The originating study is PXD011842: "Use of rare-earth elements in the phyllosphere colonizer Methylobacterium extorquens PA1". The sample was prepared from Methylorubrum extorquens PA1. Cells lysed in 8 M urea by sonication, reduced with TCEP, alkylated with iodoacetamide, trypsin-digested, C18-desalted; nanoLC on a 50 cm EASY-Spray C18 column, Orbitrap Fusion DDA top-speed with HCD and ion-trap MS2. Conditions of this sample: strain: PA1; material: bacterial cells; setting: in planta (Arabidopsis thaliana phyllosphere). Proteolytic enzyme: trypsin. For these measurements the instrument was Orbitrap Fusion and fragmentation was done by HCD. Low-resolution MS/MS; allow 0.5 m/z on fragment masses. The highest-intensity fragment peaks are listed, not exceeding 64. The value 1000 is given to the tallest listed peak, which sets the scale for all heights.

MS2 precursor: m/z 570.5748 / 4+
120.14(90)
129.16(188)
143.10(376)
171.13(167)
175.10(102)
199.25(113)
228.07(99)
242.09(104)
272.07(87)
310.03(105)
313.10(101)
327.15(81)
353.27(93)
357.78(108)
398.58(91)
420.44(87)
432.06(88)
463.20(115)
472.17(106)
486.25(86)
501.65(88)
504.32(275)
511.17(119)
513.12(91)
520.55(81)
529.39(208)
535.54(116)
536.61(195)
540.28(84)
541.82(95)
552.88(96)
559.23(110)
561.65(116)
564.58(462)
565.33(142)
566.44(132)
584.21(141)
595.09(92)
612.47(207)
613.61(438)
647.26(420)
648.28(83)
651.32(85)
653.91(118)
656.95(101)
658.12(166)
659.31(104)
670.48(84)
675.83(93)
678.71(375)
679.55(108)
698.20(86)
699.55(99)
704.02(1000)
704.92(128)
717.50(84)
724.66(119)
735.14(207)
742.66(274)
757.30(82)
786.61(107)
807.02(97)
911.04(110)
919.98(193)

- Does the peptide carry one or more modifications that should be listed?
  Nope.

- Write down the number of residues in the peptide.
  Residue count: 22.

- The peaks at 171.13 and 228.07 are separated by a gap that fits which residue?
  Observed difference: 56.94. Matching residue: glycine (G). Residue mass: 57.02.

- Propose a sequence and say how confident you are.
  - GLGLTPEKFLGPIGLKEPAGER (prob. 99%)

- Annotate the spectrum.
  imm. F 120.14 | a2 143.10 | b2 171.13 | y1 175.10 | b3 228.07 | y4 432.06 | y5 529.39 | y12(2+) 612.47 | y17(3+) 613.61 | y18(3+) 647.26 | y20(3+) 704.02 | y14(2+) 742.66 | y7 786.61